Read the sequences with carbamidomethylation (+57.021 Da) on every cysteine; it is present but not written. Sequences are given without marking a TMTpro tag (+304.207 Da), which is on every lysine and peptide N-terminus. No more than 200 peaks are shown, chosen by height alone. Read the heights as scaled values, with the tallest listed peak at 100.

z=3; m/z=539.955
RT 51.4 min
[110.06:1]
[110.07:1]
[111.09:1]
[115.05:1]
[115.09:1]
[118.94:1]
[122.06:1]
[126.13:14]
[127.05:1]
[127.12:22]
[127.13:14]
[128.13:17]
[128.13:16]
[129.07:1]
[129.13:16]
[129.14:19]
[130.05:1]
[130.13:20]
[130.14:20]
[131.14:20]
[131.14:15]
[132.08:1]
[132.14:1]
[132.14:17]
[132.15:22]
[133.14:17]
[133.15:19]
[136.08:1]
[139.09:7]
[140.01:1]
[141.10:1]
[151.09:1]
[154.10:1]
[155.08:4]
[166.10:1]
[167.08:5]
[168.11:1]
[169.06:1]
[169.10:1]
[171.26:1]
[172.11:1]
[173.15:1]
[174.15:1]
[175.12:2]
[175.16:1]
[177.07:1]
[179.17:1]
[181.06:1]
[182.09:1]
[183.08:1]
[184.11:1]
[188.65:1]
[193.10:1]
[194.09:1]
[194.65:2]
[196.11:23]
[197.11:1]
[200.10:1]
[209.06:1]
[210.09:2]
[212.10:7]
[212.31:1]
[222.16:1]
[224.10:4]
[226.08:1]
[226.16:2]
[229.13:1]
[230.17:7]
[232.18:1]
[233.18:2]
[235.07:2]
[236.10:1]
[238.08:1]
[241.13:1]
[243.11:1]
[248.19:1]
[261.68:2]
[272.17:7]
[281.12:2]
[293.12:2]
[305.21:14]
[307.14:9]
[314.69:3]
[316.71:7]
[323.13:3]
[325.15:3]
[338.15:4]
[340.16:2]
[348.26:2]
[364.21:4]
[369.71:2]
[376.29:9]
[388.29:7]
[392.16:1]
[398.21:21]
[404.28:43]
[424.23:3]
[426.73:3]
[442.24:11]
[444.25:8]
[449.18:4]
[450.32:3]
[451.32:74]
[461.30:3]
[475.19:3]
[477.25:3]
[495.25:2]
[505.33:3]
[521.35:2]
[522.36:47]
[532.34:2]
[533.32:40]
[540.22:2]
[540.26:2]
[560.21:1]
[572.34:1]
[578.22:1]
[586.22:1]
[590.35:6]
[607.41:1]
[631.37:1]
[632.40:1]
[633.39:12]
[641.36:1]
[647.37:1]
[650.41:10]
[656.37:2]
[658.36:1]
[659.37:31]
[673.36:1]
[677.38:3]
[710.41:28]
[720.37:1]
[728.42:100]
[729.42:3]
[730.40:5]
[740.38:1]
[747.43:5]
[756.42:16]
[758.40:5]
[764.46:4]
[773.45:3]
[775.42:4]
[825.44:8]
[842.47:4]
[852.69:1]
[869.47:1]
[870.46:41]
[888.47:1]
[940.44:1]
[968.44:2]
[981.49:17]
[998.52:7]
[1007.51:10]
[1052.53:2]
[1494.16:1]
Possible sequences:
- VEGS(+79.97)PNQAK - 99%
Modified residues: phosphorylation on S4
Theoretical neutral mass: 1616.8420 Da
Share of listed intensity explained: 61%
Bonds covered: 7 of 8
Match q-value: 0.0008
Peak annotations: 451.32: y1; 226.16: y1(2+); 522.36: y2; 261.68: y2(2+); 650.41: y3; 764.46: y4; 404.28: b1; 533.32: b2; 590.35: b3; 968.44: b6; 632.40: y3-18; 633.39: y3-17; 747.43: y4-17; 572.34: b3-18; 659.37: b4-98; 756.42: b5-98; 870.46: b6-98; 998.52: b7-98; 376.29: a1; 505.33: a2; 940.44: a6; 172.11: int(QA-28); 184.11: int(PN-28); 200.10: int(QA); 212.10: int(PN); 243.11: int(NQ); 340.16: int(PNQ); 305.21: whole tag; 126.13: reporter; 127.12: reporter; 127.13: reporter; 128.13: reporter; 128.13: reporter; 129.13: reporter; 129.14: reporter; 130.13: reporter; 130.14: reporter; 131.14: reporter; 131.14: reporter; 132.14: reporter; 132.14: reporter; 132.15: reporter; 133.14: reporter; 133.15: reporter

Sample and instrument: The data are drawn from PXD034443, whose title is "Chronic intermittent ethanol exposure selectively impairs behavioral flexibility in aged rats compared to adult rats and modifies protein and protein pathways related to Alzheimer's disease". Biological source: Rattus norvegicus. Sample details: material: hippocampus; time: aged (70 weeks old at start); extract: phosphopeptide enrichment; tmt mix: ethanol gavage and water gavage rats; fraction: 5. Cleaved with trypsin. Instrument used: Q Exactive HF.